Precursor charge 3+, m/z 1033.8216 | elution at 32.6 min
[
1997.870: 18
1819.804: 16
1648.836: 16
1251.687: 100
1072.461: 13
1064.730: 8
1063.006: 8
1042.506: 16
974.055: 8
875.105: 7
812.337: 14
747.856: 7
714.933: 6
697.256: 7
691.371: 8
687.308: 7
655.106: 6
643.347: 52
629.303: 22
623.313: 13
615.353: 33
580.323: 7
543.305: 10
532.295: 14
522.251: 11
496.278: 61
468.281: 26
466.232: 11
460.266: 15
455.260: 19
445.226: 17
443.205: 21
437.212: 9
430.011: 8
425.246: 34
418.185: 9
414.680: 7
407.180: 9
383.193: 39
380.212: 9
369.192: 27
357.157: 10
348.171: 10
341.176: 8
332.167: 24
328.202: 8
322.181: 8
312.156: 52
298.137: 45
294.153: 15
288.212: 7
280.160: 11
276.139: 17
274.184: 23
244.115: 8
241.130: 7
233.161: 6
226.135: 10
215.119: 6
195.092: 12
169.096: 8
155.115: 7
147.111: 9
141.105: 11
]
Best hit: APE[+14.0157]ALFQPSFLGMESAGIHETTYNSIM[+15.9949]K [doubtful]
Neutral mass: 3098.443 Da
Fragment assignments:
mz,ion
147.111,y1 +K
294.153,y2 +M[+15.9949]
169.096,b2 +AP
312.156,b3 +E[+14.0157]
383.193,b4 +A
496.278,b5 +L
643.347,b6 +F
276.139,y2-H2O
468.281,a5
615.353,a6
437.212,int(GIHE)

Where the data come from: Sample details: organism: Acanthamoeba castellanii; material: trophozoite cells; method: SDS-PAGE gel bands, nanoESI LC-MS/MS. Protease for the digest: trypsin.